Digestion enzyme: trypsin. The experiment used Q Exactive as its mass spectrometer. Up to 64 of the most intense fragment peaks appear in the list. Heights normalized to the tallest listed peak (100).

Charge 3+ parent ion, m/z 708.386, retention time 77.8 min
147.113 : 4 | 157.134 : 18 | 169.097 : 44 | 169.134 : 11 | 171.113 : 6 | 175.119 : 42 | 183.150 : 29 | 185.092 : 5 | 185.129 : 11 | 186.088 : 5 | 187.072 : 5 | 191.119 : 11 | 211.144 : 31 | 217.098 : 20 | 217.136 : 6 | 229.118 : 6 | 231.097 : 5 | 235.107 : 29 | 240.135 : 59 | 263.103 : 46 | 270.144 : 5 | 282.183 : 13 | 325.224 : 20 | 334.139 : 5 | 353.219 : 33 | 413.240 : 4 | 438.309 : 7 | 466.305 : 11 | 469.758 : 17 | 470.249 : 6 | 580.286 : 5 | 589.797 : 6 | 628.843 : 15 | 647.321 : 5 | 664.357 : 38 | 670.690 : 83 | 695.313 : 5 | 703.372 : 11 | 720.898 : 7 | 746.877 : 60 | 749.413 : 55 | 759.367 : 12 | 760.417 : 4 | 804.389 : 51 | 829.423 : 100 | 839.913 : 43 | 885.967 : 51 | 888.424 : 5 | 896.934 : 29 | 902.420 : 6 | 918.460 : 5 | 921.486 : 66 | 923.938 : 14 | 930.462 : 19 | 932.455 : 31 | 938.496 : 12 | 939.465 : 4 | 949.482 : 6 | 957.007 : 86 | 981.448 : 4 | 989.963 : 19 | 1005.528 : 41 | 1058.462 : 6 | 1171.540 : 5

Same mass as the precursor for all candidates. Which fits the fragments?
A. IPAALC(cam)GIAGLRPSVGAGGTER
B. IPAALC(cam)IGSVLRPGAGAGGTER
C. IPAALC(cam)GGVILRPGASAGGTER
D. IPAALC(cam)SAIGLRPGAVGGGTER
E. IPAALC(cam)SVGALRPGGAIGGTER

A
The counts of b and y ions that match are 16 for A, 13 for B, 13 for C, 11 for D and 12 for E.

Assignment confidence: 99%
Labelled peaks:
- 175.119: y1 +R
- 647.321: y7
- 930.462: y10 +PSV
- 628.843: y13²⁺ +GLR
- 664.357: y14²⁺ +A
- 720.898: y15²⁺ +I
- 749.413: y16²⁺ +G
- 829.423: y17²⁺ +C(cam)
- 885.967: y18²⁺ +L
- 921.486: y19²⁺ +A
- 957.007: y20²⁺ +A
- 1005.528: y21²⁺ +P
- 670.690: y21³⁺
- 211.144: b2 +IP
- 282.183: b3 +A
- 353.219: b4 +A
- 466.305: b5 +L
- 183.150: a2
- 325.224: a4
- 438.309: a5
- 157.134: int. AL-CO
- 169.097: int. PA
- 171.113: int. GI
- 185.092: int. PS
- 185.129: int. AL
- 186.088: int. GAG
- 231.097: int. TE
- 240.135: int. PAA